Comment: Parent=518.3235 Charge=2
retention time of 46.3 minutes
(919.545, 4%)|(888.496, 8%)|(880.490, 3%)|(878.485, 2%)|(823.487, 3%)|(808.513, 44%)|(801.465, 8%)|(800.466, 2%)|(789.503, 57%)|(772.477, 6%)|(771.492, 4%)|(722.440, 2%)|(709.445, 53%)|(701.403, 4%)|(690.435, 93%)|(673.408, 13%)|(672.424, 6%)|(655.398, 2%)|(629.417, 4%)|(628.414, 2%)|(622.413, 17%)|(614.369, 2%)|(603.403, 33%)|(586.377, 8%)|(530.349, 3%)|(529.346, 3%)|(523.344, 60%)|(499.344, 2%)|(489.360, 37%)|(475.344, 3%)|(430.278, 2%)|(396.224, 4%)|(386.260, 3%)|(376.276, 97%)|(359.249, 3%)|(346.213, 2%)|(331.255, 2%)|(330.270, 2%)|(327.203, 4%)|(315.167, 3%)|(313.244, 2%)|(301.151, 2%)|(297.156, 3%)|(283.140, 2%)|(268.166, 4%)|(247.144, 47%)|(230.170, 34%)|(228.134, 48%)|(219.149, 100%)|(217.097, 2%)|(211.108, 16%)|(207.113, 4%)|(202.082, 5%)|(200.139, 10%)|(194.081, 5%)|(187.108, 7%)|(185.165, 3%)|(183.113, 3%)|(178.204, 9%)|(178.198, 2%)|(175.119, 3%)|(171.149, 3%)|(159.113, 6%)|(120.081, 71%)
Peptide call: FVVSNLK[+229.1629] (98%)
Modified residues: a TMT 6/10/11-plex tag on K7; Molecular formula: C46[13C]4H83N10[15N]O12; Precursor error: -0.3 ppm; Cleavages seen: 5 of 6; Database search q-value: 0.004; Species: Mus musculus; Observed mass: 1034.632 Da
Identified fragments: 120.081 (imm F), 159.113 (internal VS-CO), 187.108 (internal VS), 200.139 (internal NL-CO), 202.082 (internal SN), 219.149 (a2), 228.134 (internal NL), 230.170 (cleaved tag), 247.144 (b2), 283.140 (internal VSN-H2O), 297.156 (internal SNL-H2O), 301.151 (internal VSN), 315.167 (internal SNL), 346.213 (b3), 359.249 (y1-NH3), 376.276 (y1), 489.360 (y2), 586.377 (y3-NH3), 603.403 (y3), 672.424 (y4-H2O), 673.408 (y4-NH3), 690.435 (y4), 771.492 (y5-H2O), 772.477 (y5-NH3), 789.503 (y5)

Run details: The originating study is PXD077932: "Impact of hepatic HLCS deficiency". Sample from Mus musculus. Conditions of this sample: run type: fraction series; material: liver; genotype: Hlcs floxed; time: 24 h fasted; tmt mix: eGFP-injected control and iCre-injected Hlcs liver knockout; fraction: 7. Proteins were proteolysed with trypsin. Measured on Orbitrap Fusion Lumos (HCD).